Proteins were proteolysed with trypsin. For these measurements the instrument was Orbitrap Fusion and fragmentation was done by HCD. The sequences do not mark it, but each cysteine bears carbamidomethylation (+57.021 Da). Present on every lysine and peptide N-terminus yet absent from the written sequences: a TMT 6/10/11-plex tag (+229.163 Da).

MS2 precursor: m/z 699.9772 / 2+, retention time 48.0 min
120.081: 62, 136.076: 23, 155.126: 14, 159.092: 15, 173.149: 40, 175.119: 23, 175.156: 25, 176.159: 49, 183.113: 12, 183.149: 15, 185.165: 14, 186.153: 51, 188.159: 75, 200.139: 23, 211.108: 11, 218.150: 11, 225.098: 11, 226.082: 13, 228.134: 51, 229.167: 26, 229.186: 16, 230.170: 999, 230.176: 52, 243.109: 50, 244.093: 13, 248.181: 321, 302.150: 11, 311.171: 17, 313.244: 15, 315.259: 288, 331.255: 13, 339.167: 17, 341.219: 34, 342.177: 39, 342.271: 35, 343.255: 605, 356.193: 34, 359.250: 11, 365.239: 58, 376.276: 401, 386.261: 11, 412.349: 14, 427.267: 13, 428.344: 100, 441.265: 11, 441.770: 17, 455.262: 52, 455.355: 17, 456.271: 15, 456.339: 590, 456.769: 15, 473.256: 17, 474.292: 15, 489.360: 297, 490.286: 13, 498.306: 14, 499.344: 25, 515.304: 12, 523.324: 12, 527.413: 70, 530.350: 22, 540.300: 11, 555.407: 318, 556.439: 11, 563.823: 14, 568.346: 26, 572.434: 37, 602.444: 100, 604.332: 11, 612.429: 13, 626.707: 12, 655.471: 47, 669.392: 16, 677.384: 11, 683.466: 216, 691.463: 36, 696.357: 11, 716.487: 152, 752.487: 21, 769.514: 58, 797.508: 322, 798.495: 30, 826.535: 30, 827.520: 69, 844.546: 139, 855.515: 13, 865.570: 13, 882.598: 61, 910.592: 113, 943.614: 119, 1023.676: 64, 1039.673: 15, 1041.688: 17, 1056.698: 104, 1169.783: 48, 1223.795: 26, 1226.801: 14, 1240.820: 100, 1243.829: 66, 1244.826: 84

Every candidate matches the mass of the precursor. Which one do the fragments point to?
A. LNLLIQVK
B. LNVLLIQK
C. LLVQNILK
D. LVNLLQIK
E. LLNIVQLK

Which one? C, LLVQNILK. Matched b and y ions: 6 for A, 4 for B, 14 for C, 6 for D and 10 for E.

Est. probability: 0.99
Annotation:
internal VQ-CO: 200.139
internal VQ: 228.134
cleaved tag: 230.170
internal QN: 243.109
a1: 315.259
internal LVQ: 341.219
internal VQN: 342.177
b1: 343.255
internal QNI: 356.193
y1-NH3: 359.250
y1: 376.276
a2: 428.344
internal LVQN: 455.262
b2: 456.339
y2: 489.360
a3: 527.413
b3: 555.407
y3: 602.444
a4: 655.471
b4: 683.466
precursor-NH3++: 691.463
y4: 716.487
a5: 769.514
b5: 797.508
y5-NH3: 827.520
y5: 844.546
a6: 882.598
b6: 910.592
y6: 943.614
b7: 1023.676
y7-NH3: 1039.673
y7: 1056.698